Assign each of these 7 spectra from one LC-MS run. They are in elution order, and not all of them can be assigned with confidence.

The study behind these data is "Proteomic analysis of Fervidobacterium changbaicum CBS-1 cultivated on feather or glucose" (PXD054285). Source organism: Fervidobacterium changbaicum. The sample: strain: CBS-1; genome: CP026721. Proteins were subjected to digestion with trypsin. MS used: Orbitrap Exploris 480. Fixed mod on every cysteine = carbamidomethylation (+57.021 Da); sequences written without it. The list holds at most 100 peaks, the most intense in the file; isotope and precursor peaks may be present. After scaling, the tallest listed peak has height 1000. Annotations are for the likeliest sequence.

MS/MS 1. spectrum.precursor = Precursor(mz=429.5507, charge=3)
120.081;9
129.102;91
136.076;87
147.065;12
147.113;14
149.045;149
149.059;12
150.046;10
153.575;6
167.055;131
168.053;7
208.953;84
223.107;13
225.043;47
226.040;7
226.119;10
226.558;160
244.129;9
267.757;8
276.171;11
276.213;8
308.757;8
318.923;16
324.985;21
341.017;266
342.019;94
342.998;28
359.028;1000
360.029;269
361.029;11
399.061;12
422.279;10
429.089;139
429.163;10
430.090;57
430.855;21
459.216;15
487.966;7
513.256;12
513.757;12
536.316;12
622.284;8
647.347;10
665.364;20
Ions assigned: y1 147.11 | y3 422.28 | y4 536.32 | y5 665.36 | b2 244.13 | b4 459.22 | b5 622.28 | y1-H2O 129.10 | y5-H2O 647.35 | y8-H2O^2+ 513.26 | y8-NH3^2+ 513.76 | b2-H2O 226.12 | F immonium 120.08 | Y immonium 136.08
Proposed peptide: DKQSYENFKK [0.90]
Organism: Fervidobacterium changbaicum

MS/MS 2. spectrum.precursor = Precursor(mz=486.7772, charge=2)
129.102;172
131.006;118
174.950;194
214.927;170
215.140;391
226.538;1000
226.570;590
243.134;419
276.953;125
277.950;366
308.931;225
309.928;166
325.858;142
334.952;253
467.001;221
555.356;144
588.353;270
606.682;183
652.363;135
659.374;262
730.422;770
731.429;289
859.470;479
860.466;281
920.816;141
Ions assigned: y5 588.35 | y6 659.37 | y7 730.42 | y8 859.47 | b2 243.13 | a2 215.14 | y7 isotope 731.43 | y8 isotope 860.47
Proposed peptide: IEAANVVTR [0.99]
Organism: Fervidobacterium changbaicum

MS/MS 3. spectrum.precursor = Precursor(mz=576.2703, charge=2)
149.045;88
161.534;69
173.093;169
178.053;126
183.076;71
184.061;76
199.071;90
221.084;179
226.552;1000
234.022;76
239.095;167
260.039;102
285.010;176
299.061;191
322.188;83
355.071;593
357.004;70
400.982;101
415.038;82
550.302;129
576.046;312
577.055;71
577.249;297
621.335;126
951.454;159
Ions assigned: y2 322.19 | y4 550.30 | y5 621.34 | y8 951.45 | b2-H2O 183.08 | a2 173.09
Proposed peptide: EADTNAEVFR [0.90]
Organism: Fervidobacterium changbaicum

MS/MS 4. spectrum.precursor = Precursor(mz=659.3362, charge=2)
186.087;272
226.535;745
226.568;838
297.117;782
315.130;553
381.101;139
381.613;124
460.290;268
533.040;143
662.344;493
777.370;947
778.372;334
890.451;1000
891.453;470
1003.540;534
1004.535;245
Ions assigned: y4 460.29 | y6 662.34 | y7 777.37 | y8 890.45 | y9 1003.54 | b3 315.13 | b3-H2O 297.12 | int(GQ) 186.09 | y7 isotope 778.37 | y8 isotope 891.45 | y9 isotope 1004.54
Proposed peptide: EGQILDSDTLAR [0.90]
Organism: Fervidobacterium changbaicum

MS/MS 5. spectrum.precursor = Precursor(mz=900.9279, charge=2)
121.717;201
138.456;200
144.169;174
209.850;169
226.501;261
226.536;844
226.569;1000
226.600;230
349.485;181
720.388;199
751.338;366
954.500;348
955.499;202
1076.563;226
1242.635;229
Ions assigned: y6 720.39 | y8 954.50 | y8 isotope 955.50
Proposed peptide: TSEGNATWFSDM[Oxidation]VLVK [0.60]

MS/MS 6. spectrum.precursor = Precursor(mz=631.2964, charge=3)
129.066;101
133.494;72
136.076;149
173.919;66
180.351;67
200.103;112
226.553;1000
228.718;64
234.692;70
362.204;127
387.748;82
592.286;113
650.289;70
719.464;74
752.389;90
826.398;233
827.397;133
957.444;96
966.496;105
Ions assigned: y3 362.20 | y7 826.40 | y8 957.44 | b2 129.07 | b3 200.10 | Y immonium 136.08 | y7 isotope 827.40
Proposed peptide: GAAYTTVGDVMSFTETNK [0.90]
Organism: Fervidobacterium changbaicum

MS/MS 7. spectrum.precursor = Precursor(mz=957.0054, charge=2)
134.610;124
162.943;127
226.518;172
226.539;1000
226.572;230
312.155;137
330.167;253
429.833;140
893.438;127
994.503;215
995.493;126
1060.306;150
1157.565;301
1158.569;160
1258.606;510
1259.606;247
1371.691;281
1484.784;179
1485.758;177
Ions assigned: y8 893.44 | y9 994.50 | y10 1157.57 | y11 1258.61 | y12 1371.69 | y13 1484.78 | b3 330.17 | b3-H2O 312.16 | y10 isotope 1158.57 | y11 isotope 1259.61
Proposed peptide: ESLVLLTYTVQAGDTFR [0.90]